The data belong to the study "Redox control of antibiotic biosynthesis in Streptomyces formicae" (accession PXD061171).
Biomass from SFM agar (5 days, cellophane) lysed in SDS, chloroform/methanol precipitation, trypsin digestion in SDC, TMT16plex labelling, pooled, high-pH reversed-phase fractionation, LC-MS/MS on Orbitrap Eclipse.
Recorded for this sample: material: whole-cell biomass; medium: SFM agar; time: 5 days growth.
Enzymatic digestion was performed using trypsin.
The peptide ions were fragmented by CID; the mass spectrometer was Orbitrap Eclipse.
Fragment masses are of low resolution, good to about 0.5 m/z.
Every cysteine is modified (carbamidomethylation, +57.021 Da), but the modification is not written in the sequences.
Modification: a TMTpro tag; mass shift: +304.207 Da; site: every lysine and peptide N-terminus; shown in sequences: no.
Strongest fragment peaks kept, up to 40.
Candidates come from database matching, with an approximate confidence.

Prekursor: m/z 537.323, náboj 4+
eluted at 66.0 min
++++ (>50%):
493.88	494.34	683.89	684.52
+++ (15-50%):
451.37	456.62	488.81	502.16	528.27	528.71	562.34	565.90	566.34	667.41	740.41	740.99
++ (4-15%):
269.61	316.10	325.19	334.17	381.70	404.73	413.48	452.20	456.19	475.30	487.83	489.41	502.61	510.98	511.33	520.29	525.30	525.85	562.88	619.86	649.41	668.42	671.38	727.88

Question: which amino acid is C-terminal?
It is lysine (K).

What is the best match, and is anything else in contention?
KAPAFDQLESK
How sure: confident, 99%
Close rivals: none close

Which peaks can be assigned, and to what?
683.89 is b7^2+, 451.37 is y1, 667.41 is y3, 740.41 is b8^2+, 562.34 is b5^2+, 488.81 is b4^2+, 649.41 is y3-H2O, 404.73 is b2^2+, 619.86 is b6^2+, 452.20 is y1 iso1, 668.42 is y3 iso1, 334.17 is y3^2+, 520.29 is y2-H2O

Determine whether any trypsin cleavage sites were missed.
1 skipped, after K1.

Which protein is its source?
ATP synthase subunit beta (atpD, A0A291QFM2), residues 129 to 139.

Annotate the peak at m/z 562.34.
That's b5^2+ at m/z 562.34, in other words the first 5 residues (KAPAF), charge 2+.